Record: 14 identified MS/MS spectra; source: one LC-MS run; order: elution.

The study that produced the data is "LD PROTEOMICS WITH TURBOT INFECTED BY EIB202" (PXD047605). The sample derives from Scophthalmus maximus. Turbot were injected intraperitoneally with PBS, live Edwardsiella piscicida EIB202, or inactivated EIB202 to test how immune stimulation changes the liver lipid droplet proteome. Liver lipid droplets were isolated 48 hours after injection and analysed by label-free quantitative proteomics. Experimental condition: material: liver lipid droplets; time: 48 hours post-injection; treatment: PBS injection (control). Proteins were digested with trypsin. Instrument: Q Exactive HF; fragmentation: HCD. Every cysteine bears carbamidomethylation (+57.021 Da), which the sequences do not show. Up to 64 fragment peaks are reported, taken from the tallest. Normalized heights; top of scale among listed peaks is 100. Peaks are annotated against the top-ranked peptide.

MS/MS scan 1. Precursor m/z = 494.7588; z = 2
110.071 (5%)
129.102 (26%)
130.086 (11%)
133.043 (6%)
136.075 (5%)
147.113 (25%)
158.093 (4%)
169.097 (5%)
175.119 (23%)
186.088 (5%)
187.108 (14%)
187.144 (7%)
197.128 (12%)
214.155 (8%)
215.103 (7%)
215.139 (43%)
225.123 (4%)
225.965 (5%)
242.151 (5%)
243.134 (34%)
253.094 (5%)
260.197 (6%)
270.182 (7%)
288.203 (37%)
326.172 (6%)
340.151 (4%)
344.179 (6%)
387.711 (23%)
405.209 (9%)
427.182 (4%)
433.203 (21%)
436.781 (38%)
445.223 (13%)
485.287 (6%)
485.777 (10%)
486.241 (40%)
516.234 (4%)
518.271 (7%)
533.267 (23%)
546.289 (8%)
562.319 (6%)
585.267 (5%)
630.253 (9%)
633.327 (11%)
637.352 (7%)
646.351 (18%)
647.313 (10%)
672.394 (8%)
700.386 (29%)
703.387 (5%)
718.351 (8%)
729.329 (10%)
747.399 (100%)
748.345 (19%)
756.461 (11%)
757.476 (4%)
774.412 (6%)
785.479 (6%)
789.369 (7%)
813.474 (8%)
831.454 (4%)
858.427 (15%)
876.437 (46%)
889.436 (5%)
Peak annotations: 147.113 [y1], 260.197 [y2], 637.352 [y5], 774.412 [y6], 387.711 [y6(2+)], 889.436 [y7], 445.223 [y7(2+)], 215.103 [b2], 630.253 [b5], 729.329 [b6], 129.102 [y1-H2O], 130.086 [y1-NH3], 187.108 [a2], 486.241 [prec-NH3(2+)], 110.071 [imm. H], 136.075 [imm. Y]
Proposed peptide: VDHDYVLK
Reliability: high
Modifications: none
Elemental formula: C45H69N11O14
Calculated mass: 987.5025 Da
Matched intensity: 24%
Backbone bonds with an ion: 6 of 7
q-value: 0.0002
Apparently also in the isolation window: IETLQTER [z=2] - 175.119 [y1], 243.134 [b2], 344.179 [b3], 405.209 [y3], 533.267 [y4], 646.351 [y5], 747.399 [y6], 876.437 [y7]

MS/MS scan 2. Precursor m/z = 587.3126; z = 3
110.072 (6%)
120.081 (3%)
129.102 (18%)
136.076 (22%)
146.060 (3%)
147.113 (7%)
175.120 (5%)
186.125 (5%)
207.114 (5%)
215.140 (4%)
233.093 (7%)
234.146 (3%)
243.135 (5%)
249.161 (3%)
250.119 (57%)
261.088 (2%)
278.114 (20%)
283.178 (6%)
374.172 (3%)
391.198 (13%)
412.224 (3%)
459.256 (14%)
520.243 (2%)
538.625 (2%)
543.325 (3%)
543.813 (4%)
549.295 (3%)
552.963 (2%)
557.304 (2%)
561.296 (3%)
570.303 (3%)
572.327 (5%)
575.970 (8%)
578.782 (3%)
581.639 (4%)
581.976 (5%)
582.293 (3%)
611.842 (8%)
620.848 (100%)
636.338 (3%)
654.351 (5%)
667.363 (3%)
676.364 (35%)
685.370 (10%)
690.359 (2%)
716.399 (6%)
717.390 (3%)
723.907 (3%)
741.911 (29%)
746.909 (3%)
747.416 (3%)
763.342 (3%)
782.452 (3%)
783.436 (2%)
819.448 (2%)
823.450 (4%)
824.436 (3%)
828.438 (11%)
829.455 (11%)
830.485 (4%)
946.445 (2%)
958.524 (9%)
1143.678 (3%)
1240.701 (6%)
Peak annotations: 147.113 [y1], 234.146 [y2], 459.256 [y5], 716.399 [y7], 958.524 [y9], 543.813 [y10(2+)], 572.327 [y11(2+)], 1240.701 [y12], 620.848 [y12(2+)], 685.370 [y13(2+)], 741.911 [y14(2+)], 823.450 [y15(2+)], 278.114 [b2], 391.198 [b3], 520.243 [b4], 129.102 [y1-H2O], 611.842 [y12-H2O(2+)], 676.364 [y13-H2O(2+)], 261.088 [b2-NH3], 374.172 [b3-NH3], 578.782 [b10-NH3(2+)], 250.119 [a2], 581.639 [prec-NH3(3+)], 186.125 [internal GK], 215.140 [internal LE-CO], 243.135 [internal LE], 283.178 [internal PGK], 654.351 [internal PGKELE], 136.076 [imm. Y], 581.976 [prec-NH3(3+) iso1]
Proposed peptide: NYLEPGKELEKPAGSK
Reliability: high
Modifications: none
Elemental formula: C78H126N20O26
Calculated mass: 1758.9152 Da
Matched intensity: 76%
Backbone bonds with an ion: 11 of 15
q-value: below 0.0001

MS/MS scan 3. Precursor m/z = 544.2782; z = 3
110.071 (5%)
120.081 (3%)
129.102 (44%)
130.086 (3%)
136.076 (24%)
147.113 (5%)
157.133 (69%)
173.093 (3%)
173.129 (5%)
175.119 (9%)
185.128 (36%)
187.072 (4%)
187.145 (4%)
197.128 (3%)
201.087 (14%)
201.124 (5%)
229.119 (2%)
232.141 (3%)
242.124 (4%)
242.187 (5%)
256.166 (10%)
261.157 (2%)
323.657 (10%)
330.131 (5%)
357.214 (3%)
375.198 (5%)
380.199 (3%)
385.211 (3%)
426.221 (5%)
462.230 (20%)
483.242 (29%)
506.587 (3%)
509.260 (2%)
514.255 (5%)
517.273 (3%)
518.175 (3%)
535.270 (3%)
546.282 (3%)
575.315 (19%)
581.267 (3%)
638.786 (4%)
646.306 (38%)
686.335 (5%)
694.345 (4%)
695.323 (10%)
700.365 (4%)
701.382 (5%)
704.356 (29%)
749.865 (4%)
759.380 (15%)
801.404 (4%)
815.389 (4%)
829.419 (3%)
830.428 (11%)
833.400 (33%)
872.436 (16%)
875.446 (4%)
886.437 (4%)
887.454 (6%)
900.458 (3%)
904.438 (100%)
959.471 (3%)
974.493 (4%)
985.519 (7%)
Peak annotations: 175.119 [y1], 232.141 [y2], 426.221 [y4], 483.242 [y5], 242.124 [y5(2+)], 646.306 [y6], 323.657 [y6(2+)], 380.199 [y7(2+)], 830.428 [y8], 959.471 [y9], 581.267 [y11(2+)], 638.786 [y12(2+)], 695.323 [y13(2+)], 506.587 [y14(3+)], 242.187 [b2], 801.404 [b7], 872.436 [b8], 985.519 [b9], 357.214 [internal KLD], 110.071 [imm. H], 136.076 [imm. Y]
Proposed peptide: IKLDSDEALYGGHGR
Reliability: high
Modifications: none
Elemental formula: C70H111N21O24
Calculated mass: 1629.8111 Da
Matched intensity: 28%
Backbone bonds with an ion: 12 of 14
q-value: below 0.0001

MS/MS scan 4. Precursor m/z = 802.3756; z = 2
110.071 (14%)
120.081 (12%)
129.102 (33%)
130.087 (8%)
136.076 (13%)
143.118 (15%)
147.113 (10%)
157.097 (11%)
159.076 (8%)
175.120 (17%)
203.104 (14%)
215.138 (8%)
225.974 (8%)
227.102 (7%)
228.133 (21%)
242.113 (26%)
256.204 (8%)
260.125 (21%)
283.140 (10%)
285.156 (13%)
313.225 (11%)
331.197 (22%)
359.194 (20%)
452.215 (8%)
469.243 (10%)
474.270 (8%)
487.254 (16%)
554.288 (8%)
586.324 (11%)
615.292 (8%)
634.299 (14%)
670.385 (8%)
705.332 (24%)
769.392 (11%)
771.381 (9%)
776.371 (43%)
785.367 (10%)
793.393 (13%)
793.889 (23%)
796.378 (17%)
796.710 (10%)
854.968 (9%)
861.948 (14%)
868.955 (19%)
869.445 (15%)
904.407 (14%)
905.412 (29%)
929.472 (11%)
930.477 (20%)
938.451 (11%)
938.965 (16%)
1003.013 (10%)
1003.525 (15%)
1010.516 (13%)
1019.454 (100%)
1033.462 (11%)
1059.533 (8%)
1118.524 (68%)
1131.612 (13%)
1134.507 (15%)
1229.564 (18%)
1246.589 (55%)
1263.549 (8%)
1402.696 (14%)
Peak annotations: 147.113 [y1], 904.407 [y8], 1033.462 [y9], 1134.507 [y10], 1263.549 [y11], 228.133 [b3], 771.381 [b8], 129.102 [y1-H2O], 130.087 [y1-NH3], 143.118 [a2], 136.076 [imm. Y]
Proposed peptide: LGGLETEADYSYTGK
Reliability: fairly high
Modifications: none
Elemental formula: C70H106N16O27
Calculated mass: 1602.7413 Da
Matched intensity: 14%
Backbone bonds with an ion: 7 of 14
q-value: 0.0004
Apparently also in the isolation window: TTGVQVNEAACDLAR [z=2] - 175.120 [y1], 203.104 [b2], 260.125 [b3], 359.194 [b4], 474.270 [y4], 487.254 [b5], 586.324 [b6], 634.299 [y5], 705.332 [y6], 776.371 [y7], 905.412 [y8], 1019.454 [y9], 1118.524 [y10], 1246.589 [y11]

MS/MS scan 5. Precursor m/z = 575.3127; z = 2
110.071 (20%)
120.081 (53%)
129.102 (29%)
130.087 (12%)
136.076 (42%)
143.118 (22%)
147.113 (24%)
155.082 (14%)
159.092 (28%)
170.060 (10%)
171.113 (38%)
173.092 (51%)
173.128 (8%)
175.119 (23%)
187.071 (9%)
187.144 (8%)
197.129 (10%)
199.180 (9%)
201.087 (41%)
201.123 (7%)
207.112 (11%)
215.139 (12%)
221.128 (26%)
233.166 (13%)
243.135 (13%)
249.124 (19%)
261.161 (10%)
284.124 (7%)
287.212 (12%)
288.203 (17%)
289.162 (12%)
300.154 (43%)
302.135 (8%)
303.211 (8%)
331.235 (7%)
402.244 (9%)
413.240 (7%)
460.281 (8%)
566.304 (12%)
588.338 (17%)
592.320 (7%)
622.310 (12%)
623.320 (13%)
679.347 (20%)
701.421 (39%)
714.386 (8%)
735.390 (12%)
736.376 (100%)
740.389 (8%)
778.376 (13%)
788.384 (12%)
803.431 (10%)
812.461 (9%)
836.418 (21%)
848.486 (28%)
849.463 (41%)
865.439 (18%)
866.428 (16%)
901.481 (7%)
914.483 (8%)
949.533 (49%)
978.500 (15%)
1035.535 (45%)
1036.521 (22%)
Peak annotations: 147.113 [y1], 331.235 [y3], 460.281 [y4], 588.338 [y5], 701.421 [y6], 848.486 [y7], 949.533 [y8], 201.087 [b2], 302.135 [b3], 129.102 [y1-H2O], 130.087 [y1-NH3], 284.124 [b3-H2O], 173.092 [a2], 566.304 [prec-H2O(2+)], 120.081 [imm. F]
Proposed peptide: AETFLQEALK
Reliability: high
Modifications: none
Elemental formula: C52H84N12O17
Calculated mass: 1148.6077 Da
Matched intensity: 31%
Backbone bonds with an ion: 7 of 9
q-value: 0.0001

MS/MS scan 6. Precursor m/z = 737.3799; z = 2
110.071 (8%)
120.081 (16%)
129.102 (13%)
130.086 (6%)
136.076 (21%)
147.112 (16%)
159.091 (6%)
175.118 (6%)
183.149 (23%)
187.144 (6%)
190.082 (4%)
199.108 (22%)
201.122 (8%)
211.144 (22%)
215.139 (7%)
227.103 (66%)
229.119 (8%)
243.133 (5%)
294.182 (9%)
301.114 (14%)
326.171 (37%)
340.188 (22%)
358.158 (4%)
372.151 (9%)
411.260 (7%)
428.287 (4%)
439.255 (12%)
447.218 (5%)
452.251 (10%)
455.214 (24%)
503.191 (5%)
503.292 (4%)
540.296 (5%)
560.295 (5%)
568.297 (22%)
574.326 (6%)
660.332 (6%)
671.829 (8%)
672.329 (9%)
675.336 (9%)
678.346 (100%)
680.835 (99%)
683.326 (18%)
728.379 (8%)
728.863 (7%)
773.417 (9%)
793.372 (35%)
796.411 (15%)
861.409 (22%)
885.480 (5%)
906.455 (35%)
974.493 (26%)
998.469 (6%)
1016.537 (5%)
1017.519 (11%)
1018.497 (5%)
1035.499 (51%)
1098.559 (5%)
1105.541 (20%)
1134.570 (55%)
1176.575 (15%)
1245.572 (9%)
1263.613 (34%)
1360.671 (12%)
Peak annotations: 147.112 [y1], 294.182 [y2], 452.251 [y4], 678.346 [y6], 793.372 [y7], 906.455 [y8], 1035.499 [y9], 1134.570 [y10], 1263.613 [y11], 1360.671 [y12], 680.835 [y12(2+)], 211.144 [b2], 340.188 [b3], 439.255 [b4], 568.297 [b5], 796.411 [b7], 129.102 [y1-H2O], 130.086 [y1-NH3], 660.332 [y6-H2O], 671.829 [y12-H2O(2+)], 672.329 [y12-NH3(2+)], 183.149 [a2], 411.260 [a4], 728.379 [prec-H2O(2+)], 728.863 [prec-NH3(2+)], 199.108 [internal PE-CO], 201.122 [internal EV-CO], 215.139 [internal EI-CO], 227.103 [internal PE], 229.119 [internal EV], 243.133 [internal EI], 326.171 [internal PEV], 358.158 [internal EVE], 455.214 [internal PEVE], 683.326 [internal PEVEID], 120.081 [imm. F]
Proposed peptide: IPEVEIDPEGTFK
Reliability: high
Modifications: none
Elemental formula: C67H104N14O23
Calculated mass: 1472.7399 Da
Matched intensity: 77%
Backbone bonds with an ion: 10 of 12
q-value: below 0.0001

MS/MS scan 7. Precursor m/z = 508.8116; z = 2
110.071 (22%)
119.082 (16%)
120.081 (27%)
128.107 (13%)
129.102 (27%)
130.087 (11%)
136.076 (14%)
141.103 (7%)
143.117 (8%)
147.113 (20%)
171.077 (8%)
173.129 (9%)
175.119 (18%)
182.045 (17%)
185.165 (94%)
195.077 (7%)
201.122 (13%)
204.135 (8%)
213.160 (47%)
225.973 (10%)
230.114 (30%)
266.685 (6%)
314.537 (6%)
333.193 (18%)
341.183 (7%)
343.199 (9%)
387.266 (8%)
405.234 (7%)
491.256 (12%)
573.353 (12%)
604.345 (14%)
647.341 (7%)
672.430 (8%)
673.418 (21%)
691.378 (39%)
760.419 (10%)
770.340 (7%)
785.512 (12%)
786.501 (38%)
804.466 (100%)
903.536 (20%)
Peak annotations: 147.113 [y1], 333.193 [y2], 491.256 [y4], 604.345 [y5], 691.378 [y6], 804.466 [y7], 903.536 [y8], 213.160 [b2], 129.102 [y1-H2O], 130.087 [y1-NH3], 185.165 [a2], 173.129 [internal IS-CO], 201.122 [internal IS]
Proposed peptide: IVISISAWK
Reliability: high
Modifications: none
Elemental formula: C49H81N11O12
Calculated mass: 1015.6066 Da
Matched intensity: 54%
Backbone bonds with an ion: 7 of 8
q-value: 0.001

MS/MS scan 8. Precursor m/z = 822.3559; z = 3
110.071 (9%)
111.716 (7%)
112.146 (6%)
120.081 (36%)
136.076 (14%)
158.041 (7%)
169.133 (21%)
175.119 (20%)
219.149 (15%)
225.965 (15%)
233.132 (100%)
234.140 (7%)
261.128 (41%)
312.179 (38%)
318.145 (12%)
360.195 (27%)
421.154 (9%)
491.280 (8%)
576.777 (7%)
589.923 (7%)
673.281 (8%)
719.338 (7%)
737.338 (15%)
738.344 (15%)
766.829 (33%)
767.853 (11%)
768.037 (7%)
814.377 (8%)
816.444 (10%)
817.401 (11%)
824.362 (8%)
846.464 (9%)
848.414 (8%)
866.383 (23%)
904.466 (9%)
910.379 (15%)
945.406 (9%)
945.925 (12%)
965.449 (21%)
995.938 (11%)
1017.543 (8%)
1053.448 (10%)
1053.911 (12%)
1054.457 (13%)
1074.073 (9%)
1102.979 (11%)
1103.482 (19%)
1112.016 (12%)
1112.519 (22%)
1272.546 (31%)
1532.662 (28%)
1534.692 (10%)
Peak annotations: 175.119 [y1], 312.179 [y2], 737.338 [y5], 866.383 [y6], 965.449 [y7], 1112.519 [y8], 1272.546 [y9], 1532.662 [y11], 766.829 [y11(2+)], 824.362 [y12(2+)], 945.406 [y15(2+)], 995.938 [y16(2+)], 1053.448 [y17(2+)], 1102.979 [y18(2+)], 261.128 [b2], 360.195 [b3], 719.338 [y5-H2O], 233.132 [a2], 421.154 [internal PYC], 110.071 [imm. H], 120.081 [imm. F], 136.076 [imm. Y], 1103.482 [y18(2+) iso1]
Proposed peptide: M[+15.9949]IVDTAGNDPYCFVEFYDHR
Reliability: high
Modifications: oxidation on M1
Elemental formula: C109H153N27O35S2
Calculated mass: 2464.0464 Da
Matched intensity: 65%
Backbone bonds with an ion: 13 of 19
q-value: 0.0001

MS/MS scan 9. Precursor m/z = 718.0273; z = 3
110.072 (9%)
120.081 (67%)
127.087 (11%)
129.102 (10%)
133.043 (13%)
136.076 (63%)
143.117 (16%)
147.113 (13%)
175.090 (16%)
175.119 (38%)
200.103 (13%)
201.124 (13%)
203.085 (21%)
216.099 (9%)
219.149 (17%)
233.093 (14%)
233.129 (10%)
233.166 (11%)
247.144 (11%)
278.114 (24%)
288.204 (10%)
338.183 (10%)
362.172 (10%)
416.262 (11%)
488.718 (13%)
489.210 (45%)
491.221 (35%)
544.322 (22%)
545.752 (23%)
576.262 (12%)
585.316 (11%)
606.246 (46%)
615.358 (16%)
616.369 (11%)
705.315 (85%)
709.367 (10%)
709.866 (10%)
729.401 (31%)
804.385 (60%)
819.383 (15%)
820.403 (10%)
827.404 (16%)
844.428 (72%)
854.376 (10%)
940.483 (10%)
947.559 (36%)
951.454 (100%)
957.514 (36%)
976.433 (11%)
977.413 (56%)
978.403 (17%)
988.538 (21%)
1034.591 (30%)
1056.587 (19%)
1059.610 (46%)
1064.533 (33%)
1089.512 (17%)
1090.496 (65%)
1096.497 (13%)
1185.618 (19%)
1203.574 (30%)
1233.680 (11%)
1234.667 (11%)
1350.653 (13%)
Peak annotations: 175.119 [y1], 288.204 [y2], 416.262 [y3], 544.322 [y4], 615.358 [y5], 729.401 [y6], 844.428 [y7], 957.514 [y8], 1056.587 [y9], 1185.618 [y10], 278.114 [b2], 854.376 [b7], 1096.497 [b9], 827.404 [y7-NH3], 940.483 [y8-NH3], 362.172 [internal PYT], 136.076 [imm. Y]
Proposed peptide: YNPYTQSIEVLDNAQQLR
Reliability: high
Modifications: none
Elemental formula: C94H146N26O32
Calculated mass: 2151.0596 Da
Matched intensity: 26%
Backbone bonds with an ion: 12 of 17
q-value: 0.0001
Apparently also in the isolation window: AMAQSPLNLLSYK [z=2] - 147.113 [y1], 203.085 [b2], 489.210 [b5], 947.559 [y8], 1034.591 [y9], 1233.680 [y11]

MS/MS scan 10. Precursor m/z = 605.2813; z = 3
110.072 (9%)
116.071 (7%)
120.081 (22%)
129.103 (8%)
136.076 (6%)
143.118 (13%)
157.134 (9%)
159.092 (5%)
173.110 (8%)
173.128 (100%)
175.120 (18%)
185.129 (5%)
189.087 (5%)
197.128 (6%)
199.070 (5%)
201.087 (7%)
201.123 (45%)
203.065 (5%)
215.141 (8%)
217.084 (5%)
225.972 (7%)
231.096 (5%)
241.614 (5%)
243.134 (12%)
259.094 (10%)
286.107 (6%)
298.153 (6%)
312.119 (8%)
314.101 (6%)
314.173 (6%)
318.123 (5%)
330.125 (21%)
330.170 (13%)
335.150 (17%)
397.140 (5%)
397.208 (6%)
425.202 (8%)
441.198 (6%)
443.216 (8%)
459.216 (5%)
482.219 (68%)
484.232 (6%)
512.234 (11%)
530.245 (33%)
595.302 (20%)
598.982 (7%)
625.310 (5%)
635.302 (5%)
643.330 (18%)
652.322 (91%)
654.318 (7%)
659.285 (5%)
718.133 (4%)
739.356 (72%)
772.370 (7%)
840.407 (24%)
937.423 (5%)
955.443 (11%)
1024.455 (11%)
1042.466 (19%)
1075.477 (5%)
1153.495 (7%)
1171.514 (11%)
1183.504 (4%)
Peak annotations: 175.120 [y1], 335.150 [y2], 482.219 [y3], 241.614 [y3(2+)], 595.302 [y4], 298.153 [y4(2+)], 652.322 [y5], 739.356 [y6], 840.407 [y7], 955.443 [y8], 1042.466 [y9], 1171.514 [y10], 201.123 [b2], 330.170 [b3], 459.216 [b4], 530.245 [b5], 643.330 [b6], 772.370 [b7], 1075.477 [b10], 318.123 [y2-NH3], 635.302 [y5-NH3], 937.423 [y8-H2O], 1024.455 [y9-H2O], 1153.495 [y10-H2O], 441.198 [b4-H2O], 512.234 [b5-H2O], 625.310 [b6-H2O], 173.128 [a2], 157.134 [internal AI-CO], 185.129 [internal AI], 189.087 [internal TS], 199.070 [internal ES-H2O], 201.087 [internal EA], 203.065 [internal SD], 215.141 [internal LE-CO], 217.084 [internal ES], 231.096 [internal EE-CO], 243.134 [internal LE], 259.094 [internal EE], 314.173 [internal EAI], 443.216 [internal LEEA], 120.081 [imm. F]
Proposed peptide: SLEEAIESDTSGLFCR
Reliability: high
Modifications: only the fixed ones
Elemental formula: C75H120N20O30S
Calculated mass: 1812.8200 Da
Matched intensity: 82%
Backbone bonds with an ion: 14 of 15
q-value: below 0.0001

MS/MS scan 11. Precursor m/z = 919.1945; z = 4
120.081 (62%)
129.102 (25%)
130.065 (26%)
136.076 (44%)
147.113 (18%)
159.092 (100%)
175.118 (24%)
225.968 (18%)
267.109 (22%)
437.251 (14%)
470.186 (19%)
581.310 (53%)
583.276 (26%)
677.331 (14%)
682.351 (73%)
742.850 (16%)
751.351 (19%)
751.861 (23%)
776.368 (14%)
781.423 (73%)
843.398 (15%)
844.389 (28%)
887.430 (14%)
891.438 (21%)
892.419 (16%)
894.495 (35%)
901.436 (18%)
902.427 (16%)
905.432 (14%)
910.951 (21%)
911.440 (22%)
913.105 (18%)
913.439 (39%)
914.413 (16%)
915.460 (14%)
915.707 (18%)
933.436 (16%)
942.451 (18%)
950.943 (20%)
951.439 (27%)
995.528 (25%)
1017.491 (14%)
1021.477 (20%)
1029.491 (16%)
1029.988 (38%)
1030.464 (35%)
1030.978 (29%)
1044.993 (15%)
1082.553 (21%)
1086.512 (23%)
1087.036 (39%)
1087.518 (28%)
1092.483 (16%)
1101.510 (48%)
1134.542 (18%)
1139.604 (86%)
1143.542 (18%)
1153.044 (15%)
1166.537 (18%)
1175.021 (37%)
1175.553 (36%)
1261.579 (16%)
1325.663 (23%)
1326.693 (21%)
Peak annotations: 175.118 [y1], 437.251 [y3], 581.310 [y5], 682.351 [y6], 781.423 [y7], 894.495 [y8], 1139.604 [y11], 1325.663 [y12], 887.430 [y15(2+)], 1087.036 [y19(2+)], 267.109 [b2], 751.351 [b14(2+)], 843.398 [b16(2+)], 950.943 [b18(2+)], 1101.510 [b20(2+)], 1175.021 [b21(2+)], 1029.491 [y18-H2O(2+)], 1029.988 [y18-NH3(2+)], 742.850 [b14-NH3(2+)], 942.451 [b18-NH3(2+)], 1092.483 [b20-H2O(2+)], 1166.537 [b21-NH3(2+)], 120.081 [imm. F], 136.076 [imm. Y], 159.092 [imm. W], 951.439 [b18(2+) iso1]
Proposed peptide: EHSLMKPYQGVGSSPSSQWDFWGSTLVTGSYVR
Reliability: fairly high
Modifications: none
Elemental formula: C165H241N43O51S
Calculated mass: 3672.7307 Da
Matched intensity: 54%
Backbone bonds with an ion: 13 of 32
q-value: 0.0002

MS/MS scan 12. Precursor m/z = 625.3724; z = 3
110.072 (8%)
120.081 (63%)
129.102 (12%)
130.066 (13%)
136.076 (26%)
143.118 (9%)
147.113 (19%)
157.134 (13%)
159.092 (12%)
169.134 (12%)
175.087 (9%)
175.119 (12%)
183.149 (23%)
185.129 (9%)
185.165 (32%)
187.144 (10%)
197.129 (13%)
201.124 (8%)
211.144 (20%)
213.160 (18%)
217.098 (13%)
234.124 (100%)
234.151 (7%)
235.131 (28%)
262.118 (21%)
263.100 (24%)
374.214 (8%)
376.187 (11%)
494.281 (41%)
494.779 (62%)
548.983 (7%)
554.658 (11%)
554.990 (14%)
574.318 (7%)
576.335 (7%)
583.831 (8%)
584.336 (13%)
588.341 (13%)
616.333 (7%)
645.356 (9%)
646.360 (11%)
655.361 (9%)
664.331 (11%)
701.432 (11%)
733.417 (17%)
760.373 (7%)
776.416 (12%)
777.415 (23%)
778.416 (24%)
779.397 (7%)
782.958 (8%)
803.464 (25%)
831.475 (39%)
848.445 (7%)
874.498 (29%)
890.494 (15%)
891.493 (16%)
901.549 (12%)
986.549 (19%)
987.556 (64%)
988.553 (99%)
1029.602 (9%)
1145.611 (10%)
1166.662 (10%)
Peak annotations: 175.119 [y1], 374.214 [y3], 588.341 [y5], 701.432 [y6], 901.549 [y8], 1029.602 [y9], 1166.662 [y10], 583.831 [y10(2+)], 733.417 [y12(2+)], 782.958 [y13(2+)], 831.475 [y14(2+)], 554.658 [y14(3+)], 213.160 [b2], 185.165 [a2], 110.072 [imm. H], 159.092 [imm. W], 554.990 [y14(3+) iso1]
Proposed peptide: VLPVLWHQSLLTLAQR
Reliability: high
Modifications: none
Elemental formula: C88H144N24O21
Calculated mass: 1873.0938 Da
Matched intensity: 19%
Backbone bonds with an ion: 10 of 15
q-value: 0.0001

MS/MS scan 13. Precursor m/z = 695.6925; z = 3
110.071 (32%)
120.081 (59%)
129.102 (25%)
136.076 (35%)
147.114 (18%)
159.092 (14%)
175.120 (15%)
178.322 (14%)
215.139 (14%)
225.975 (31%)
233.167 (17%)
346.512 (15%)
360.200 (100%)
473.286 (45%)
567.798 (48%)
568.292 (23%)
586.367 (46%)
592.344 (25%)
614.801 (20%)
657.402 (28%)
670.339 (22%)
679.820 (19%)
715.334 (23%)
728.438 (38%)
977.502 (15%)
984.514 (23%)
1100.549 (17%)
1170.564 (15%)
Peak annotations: 175.120 [y1], 360.200 [y4], 473.286 [y5], 586.367 [y6], 657.402 [y7], 728.438 [y8], 592.344 [b5], 984.514 [b9], 614.801 [b11(2+)], 110.071 [imm. H], 120.081 [imm. F]
Proposed peptide: DLHIISTGFDEEAALLGAGR
Reliability: fairly high
Modifications: none
Elemental formula: C91H145N25O31
Calculated mass: 2084.0538 Da
Matched intensity: 54%
Backbone bonds with an ion: 9 of 19
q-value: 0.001

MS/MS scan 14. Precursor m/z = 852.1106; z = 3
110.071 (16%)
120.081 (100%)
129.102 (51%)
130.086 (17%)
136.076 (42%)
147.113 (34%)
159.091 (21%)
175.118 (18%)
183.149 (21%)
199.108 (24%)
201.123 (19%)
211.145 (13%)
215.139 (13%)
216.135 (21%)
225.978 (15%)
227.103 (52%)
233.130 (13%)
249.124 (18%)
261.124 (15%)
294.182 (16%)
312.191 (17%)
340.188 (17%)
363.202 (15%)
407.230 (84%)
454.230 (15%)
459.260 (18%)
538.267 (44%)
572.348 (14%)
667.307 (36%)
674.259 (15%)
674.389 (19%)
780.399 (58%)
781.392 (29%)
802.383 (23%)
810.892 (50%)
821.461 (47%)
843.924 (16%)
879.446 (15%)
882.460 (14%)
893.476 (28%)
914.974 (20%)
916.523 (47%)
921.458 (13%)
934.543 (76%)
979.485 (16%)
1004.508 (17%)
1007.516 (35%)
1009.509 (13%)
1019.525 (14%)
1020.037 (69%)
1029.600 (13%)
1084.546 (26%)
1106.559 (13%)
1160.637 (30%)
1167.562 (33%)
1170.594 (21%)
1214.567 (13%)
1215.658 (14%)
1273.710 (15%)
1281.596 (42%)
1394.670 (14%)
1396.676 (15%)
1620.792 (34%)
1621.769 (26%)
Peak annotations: 147.113 [y1], 407.230 [y3], 538.267 [y4], 667.307 [y5], 780.399 [y6], 893.476 [y7], 1007.516 [y8], 1167.562 [y9], 1281.596 [y10], 1394.670 [y11], 1620.792 [y13], 810.892 [y13(2+)], 216.135 [b2], 363.202 [b3], 674.389 [b6], 821.461 [b7], 934.543 [b8], 1160.637 [b10], 1273.710 [b11], 129.102 [y1-H2O], 130.086 [y1-NH3], 261.124 [y4-NH3(2+)], 802.383 [y13-NH3(2+)], 199.108 [b2-NH3], 916.523 [b8-H2O], 459.260 [b8-NH3(2+)], 879.446 [b15-NH3(2+)], 183.149 [internal PL-CO], 211.145 [internal PL], 215.139 [internal LT], 227.103 [internal PE], 249.124 [internal TF], 294.182 [internal PLT-H2O], 312.191 [internal PLT], 340.188 [internal IPE], 454.230 [internal PEIN], 572.348 [internal PLTFI], 120.081 [imm. F], 136.076 [imm. Y]
Proposed peptide: SKFPLTFIPEINCNLLEMPYK
Reliability: high
Modifications: only the fixed ones
Elemental formula: C119H184N26O32S2
Calculated mass: 2553.3011 Da
Matched intensity: 73%
Backbone bonds with an ion: 15 of 20
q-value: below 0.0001